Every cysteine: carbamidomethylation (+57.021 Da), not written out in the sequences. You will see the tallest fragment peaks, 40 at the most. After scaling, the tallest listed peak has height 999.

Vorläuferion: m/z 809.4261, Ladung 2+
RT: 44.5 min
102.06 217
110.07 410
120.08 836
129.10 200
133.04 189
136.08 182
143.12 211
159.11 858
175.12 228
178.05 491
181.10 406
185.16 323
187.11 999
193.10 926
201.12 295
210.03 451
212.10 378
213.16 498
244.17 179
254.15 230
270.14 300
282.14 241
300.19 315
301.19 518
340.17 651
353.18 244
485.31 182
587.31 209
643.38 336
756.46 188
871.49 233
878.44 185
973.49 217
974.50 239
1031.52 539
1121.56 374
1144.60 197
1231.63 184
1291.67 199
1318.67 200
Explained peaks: 244.17 = y2+, 301.19 = y3+, 485.31 = y5+, 643.38 = y7+, 756.46 = y8+, 871.49 = y9+, 1031.52 = y10+, 1144.60 = y11+, 1231.63 = y12+, 1318.67 = y13+, 187.11 = b2+, 300.19 = b3+, 129.10 = y1-H2O+, 159.11 = a2+, 133.04 = imm C(cam)
Top candidate: SVLSSLCDLGTAIGPK
Est. probability: 99%
Alternatives: nothing close
Elemental formula: C69H120N18O24S
Precursor error: -4.1 ppm
Share of listed intensity explained: 37%
Backbone bonds with an ion: 11 of 15
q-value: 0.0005
Measured neutral mass: 1616.838 Da
Residues whose order the peaks leave open: S1-V2, G10-T11, A12-I13, P15-K16

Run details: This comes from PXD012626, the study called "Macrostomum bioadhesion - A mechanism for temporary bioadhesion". The sample originates from Macrostomum lignano. The peptides come from proteins digested with trypsin. Measured on Q Exactive (HCD).